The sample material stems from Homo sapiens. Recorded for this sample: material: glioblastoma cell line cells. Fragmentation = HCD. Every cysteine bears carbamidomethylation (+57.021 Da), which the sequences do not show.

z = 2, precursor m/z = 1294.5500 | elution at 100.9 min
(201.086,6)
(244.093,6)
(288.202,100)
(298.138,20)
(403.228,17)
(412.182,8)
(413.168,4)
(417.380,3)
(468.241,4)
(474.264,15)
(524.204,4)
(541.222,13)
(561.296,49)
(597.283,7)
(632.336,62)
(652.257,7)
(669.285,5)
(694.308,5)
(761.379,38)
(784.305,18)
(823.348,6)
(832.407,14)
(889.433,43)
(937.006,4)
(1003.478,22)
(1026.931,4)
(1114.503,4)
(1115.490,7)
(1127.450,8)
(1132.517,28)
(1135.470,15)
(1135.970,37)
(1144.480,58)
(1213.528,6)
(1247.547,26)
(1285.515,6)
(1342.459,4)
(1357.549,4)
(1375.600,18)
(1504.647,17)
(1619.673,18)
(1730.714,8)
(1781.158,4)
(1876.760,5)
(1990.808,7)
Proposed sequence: VAEPAENEQDEQDENGAEASADLR with an M+1 precursor (90%)
Modifications: none
Molecular formula: C102H159N31O48
Monoisotopic mass: 2586.0954 Da
Explained intensity: 90%
Cleavages seen: 18 of 23
From protein: Moesin (MSN, P26038)
Residues: 472-495
Neutral mass: 2587.085 Da (M+1 peak)
Order not fixed by the main ion series: V1-E3, P4-A5, E8-Q9, L23-R24
Peak annotations: 288.202 [y2] | 403.228 [y3] | 474.264 [y4] | 561.296 [y5] | 632.336 [y6] | 761.379 [y7] | 832.407 [y8] | 889.433 [y9] | 1003.478 [y10] | 1132.517 [y11] | 1247.547 [y12] | 1375.600 [y13] | 1504.647 [y14] | 1619.673 [y15] | 1876.760 [y17] | 1990.808 [y18] | 1144.480 [y21++] | 468.241 [b5] | 597.283 [b6] | 1114.503 [y11-H2O] | 1115.490 [y11-NH3] | 1730.714 [y16-NH3] | 1135.470 [y21-H2O++] | 1135.970 [y21-NH3++] | 694.308 [b7-NH3] | 823.348 [b8-NH3] | 201.086 [AE internal] | 244.093 [EN internal] | 298.138 [AEP internal] | 412.182 [PAEN internal] | 541.222 [PAENE internal] | 669.285 [PAENEQ internal]